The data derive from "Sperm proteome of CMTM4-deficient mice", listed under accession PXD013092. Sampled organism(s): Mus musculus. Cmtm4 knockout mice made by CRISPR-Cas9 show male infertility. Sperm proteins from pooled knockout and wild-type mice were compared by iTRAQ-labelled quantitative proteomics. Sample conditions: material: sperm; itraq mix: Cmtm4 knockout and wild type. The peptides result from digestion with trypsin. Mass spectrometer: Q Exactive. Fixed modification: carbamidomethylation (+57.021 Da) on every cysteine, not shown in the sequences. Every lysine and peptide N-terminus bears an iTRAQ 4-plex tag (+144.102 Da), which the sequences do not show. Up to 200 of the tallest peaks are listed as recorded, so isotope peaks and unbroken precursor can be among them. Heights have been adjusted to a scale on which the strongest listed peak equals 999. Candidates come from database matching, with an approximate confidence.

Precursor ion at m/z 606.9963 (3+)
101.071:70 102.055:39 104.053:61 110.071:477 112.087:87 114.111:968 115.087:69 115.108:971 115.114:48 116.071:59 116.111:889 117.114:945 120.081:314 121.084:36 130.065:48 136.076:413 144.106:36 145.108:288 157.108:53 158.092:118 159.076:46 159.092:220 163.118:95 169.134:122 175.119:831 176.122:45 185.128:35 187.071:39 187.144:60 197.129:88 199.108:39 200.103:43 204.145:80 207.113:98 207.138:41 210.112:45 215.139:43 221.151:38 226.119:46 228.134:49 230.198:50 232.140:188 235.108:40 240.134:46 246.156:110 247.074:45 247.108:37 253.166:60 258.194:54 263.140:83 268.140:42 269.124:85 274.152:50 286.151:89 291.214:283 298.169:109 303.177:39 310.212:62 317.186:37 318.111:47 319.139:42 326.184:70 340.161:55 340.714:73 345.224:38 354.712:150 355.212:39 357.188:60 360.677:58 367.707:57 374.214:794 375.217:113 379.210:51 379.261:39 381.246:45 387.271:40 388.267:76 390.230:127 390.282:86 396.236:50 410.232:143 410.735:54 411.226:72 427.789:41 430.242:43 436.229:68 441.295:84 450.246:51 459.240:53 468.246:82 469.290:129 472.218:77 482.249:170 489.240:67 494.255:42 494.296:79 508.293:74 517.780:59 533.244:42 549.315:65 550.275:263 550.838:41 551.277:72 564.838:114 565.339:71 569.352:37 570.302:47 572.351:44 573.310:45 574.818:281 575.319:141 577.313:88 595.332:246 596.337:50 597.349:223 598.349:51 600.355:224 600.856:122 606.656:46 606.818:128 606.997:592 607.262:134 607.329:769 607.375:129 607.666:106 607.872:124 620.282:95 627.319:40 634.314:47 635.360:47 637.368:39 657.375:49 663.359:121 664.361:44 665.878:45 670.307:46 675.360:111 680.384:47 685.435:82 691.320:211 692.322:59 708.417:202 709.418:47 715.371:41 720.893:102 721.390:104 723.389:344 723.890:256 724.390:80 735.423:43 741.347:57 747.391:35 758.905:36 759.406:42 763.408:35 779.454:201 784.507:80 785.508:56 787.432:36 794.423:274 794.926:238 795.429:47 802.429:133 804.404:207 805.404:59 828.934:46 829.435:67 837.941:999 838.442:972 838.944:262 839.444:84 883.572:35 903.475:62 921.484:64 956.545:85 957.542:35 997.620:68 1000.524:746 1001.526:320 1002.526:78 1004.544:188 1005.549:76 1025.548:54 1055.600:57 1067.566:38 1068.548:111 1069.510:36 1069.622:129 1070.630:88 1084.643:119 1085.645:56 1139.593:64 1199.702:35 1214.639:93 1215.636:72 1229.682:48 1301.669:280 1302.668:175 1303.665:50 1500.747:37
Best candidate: SFGNLRPVLAMDAQR
Estimated probability: 99%
Close rivals: none in contention
Modifications: only the fixed ones
Theoretical neutral mass: 1817.9692 Da
Precursor mass error: -1.2 ppm
Explained intensity: 54%
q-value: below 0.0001
Neutral mass: 1817.967 Da
Residues whose order the peaks leave open: none
Identified fragments: 101.071 Imm-Q; 104.053 Imm-M; 112.087 Imm-R-NH3; 114.111 reporter ion; 115.108 reporter ion; 115.114 reporter ion; 116.111 reporter ion; 117.114 reporter ion; 120.081 Imm-F; 121.084 Imm-F iso1; 145.108 whole tag; 157.108 y1-H2O; 158.092 y1-NH3; 159.076 internal-DA-CO; 169.134 internal-PV-CO; 175.119 y1; 176.122 y1 iso1; 185.128 internal-LA; 187.071 internal-DA; 197.129 internal-PV; 200.103 internal-AQ; 204.145 a1; 228.134 internal-NL; 232.140 b1; 247.074 internal-MD; 286.151 y2-NH3; 303.177 y2; 310.212 internal-PVL; 318.111 internal-AMD; 319.139 internal-FGN; 357.188 y3-NH3; 374.214 y3; 375.217 y3 iso1; 379.210 b2; 410.232 b6^2+; 410.735 b6^2+ iso1; 436.229 b3; 450.246 b7-NH3^2+; 472.218 y4-NH3; 489.240 y4; 508.293 b8^2+; 533.244 b4-NH3; 550.275 b4; 551.277 b4 iso1; 564.838 b9^2+; 565.339 b9^2+ iso1; 570.302 y10-NH3^2+; 600.355 b10^2+; 600.856 b10^2+ iso1; 606.997 parent^3+; 607.329 parent^3+ iso1; 607.666 parent^3+ iso2; 620.282 y5; 627.319 internal-PVLAMD; 635.360 y11^2+; 663.359 b5; 664.361 b5 iso1; 665.878 b11^2+; 691.320 y6; 692.322 y6 iso1; 720.893 y13^2+; 721.390 y13^2+ iso1; 723.389 b12^2+; 723.890 b12^2+ iso1; 724.390 b12^2+ iso2; 758.905 b13^2+; 759.406 b13^2+ iso1; 794.423 y14^2+; 794.926 y14^2+ iso1; 795.429 y14^2+ iso2; 802.429 b6-NH3; 804.404 y7; 805.404 y7 iso1; 903.475 y8; 1000.524 y9; 1001.526 y9 iso1; 1002.526 y9 iso2; 1139.593 y10-NH3; 1199.702 b10